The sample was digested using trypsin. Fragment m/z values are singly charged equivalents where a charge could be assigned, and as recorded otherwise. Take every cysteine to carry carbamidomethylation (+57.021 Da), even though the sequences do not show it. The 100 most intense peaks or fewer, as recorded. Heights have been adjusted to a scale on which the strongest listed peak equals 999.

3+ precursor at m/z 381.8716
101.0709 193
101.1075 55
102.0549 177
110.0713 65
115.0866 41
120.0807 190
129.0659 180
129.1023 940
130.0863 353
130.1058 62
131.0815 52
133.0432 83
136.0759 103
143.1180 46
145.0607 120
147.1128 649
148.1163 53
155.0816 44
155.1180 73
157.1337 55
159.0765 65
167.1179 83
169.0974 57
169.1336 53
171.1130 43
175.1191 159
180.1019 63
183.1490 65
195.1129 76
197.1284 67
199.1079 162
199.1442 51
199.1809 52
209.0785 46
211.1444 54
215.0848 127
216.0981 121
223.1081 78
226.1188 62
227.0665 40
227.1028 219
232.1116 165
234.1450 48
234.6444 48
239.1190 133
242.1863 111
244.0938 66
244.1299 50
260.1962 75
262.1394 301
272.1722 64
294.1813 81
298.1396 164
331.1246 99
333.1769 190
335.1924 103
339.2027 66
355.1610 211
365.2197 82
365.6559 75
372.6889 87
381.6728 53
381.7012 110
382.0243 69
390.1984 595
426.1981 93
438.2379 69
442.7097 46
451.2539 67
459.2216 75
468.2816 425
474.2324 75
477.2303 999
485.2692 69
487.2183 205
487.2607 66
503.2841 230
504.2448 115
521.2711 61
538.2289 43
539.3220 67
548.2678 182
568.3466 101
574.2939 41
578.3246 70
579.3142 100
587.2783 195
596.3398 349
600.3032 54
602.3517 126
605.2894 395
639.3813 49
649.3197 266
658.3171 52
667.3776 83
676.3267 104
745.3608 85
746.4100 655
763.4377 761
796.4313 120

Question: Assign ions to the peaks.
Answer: {"147.1128": "y1 +K", "262.1394": "y2 +D", "333.1769": "y3 +A", "390.1984": "y4 +G", "477.2303": "y5 +S", "239.1190": "y5^2", "548.2678": "y6 +A", "605.2894": "y7 +G", "676.3267": "y8 +A", "211.1444": "b2 +LP", "468.2816": "b4 +KE", "234.6444": "b4^2", "539.3220": "b5 +A", "596.3398": "b6 +G", "667.3776": "b7 +A", "129.1023": "y1-H2O", "130.0863": "y1-NH3", "244.1299": "y2-H2O", "459.2216": "y5-H2O", "587.2783": "y7-H2O", "658.3171": "y8-H2O", "451.2539": "b4-NH3", "578.3246": "b6-H2O", "579.3142": "b6-NH3", "183.1490": "a2", "568.3466": "a6", "639.3813": "a7", "216.0981": "int(GAS)", "244.0938": "int(GAD)", "331.1246": "int(SGAD)", "101.1075": "Imm-K", "102.0549": "Imm-E", "130.1058": "y1-H2O 13C", "148.1163": "y1 13C"}

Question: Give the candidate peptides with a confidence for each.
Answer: LPKEAGASGADK (confidence 0.99)